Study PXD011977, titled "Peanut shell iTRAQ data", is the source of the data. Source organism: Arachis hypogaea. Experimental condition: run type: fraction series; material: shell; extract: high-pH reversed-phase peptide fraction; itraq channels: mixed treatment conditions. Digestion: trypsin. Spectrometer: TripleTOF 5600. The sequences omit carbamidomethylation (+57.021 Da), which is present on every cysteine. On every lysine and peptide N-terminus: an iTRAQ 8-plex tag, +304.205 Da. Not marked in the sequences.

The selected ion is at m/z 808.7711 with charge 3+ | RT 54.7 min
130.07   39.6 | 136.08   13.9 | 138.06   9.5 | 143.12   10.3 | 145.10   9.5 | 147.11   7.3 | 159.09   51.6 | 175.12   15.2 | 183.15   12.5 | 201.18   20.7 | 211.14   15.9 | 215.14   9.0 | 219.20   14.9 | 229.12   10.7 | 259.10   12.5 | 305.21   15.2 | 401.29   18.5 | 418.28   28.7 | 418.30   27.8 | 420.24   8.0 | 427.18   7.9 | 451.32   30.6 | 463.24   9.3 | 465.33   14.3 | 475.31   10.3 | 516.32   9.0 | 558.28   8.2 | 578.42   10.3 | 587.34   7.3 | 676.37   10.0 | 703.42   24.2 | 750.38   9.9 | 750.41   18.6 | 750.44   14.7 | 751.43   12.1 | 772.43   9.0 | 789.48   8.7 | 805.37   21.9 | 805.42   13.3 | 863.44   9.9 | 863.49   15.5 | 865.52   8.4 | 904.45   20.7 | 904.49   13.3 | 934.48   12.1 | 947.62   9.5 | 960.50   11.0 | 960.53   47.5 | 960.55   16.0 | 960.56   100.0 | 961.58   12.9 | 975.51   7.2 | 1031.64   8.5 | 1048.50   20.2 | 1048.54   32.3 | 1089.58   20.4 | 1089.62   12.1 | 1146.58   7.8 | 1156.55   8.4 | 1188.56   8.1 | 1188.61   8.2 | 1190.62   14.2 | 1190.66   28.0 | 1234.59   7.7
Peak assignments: 175.12 [y1 +R], 401.29 [y3 +LL], 516.32 [y4 +D], 587.34 [y5 +A], 750.41 [y6 +Y], 863.49 [y7 +I], 960.55 [y8 +P], 1089.58 [y9 +E], 1190.66 [y10 +T], 418.30 [b1 +L], 475.31 [b2 +G], 703.42 [b4 +LD], 863.44 [b5 +C], 934.48 [b6 +A], 1048.54 [b7 +N], 1234.59 [b8 +W], 159.09 [imm. W]
Peptide matches:
1. LGLDCANWTEPIYADLLR: very high, 99%
Molecular formula: C102[13C]7H170N27[15N]O32S
Monoisotopic mass: 2423.2462 Da
Observed mass: 2423.291 Da
Order not shown by the fragments: L3-D4